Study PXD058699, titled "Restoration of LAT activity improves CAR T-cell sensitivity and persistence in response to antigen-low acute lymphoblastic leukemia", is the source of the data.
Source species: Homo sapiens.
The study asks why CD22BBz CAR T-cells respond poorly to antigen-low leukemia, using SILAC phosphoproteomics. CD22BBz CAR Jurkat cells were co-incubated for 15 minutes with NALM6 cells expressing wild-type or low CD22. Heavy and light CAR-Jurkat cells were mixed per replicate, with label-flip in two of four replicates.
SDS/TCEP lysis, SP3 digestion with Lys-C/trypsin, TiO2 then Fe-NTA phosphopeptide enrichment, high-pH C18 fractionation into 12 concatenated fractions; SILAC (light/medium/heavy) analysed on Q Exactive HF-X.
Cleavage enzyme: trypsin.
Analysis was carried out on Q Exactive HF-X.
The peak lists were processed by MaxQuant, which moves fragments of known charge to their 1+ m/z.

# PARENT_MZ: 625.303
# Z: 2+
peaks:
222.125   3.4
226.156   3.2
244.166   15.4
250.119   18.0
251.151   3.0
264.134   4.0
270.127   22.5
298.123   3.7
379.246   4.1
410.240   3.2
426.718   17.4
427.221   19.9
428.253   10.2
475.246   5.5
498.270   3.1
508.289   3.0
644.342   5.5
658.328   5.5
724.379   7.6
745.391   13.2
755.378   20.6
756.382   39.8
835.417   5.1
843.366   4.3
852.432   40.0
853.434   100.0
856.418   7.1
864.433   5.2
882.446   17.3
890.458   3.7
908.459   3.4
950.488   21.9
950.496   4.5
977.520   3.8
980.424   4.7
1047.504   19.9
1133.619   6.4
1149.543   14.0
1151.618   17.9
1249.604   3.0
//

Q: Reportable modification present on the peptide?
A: Yes, it carries phosphorylation on S7.

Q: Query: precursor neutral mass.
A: (m/z − 1.00728) × 2 = 1248.591 Da.

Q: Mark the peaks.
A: 244.166 y2; 428.253 y4; 843.366 y7; 980.424 y8; 508.289 b5; 226.156 y2-H2O; 410.240 y4-H2O; 644.342 y6-H3PO4; 745.391 y7-H3PO4; 882.446 y8-H3PO4; 498.270 y9-H3PO4^2+; 724.379 b7-H3PO4; 908.459 b9-H3PO4; 1249.604 prec

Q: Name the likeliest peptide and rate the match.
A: {"GVLHTFS[Phospho]PSPK": "fairly high, 95%"}

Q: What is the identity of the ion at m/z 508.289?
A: The ion b5 accounts for m/z 508.289: the first 5 residues (GVLHT), charge 1+.

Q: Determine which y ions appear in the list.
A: y2, y4, y7 and y8.

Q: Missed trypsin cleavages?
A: No missed cleavages.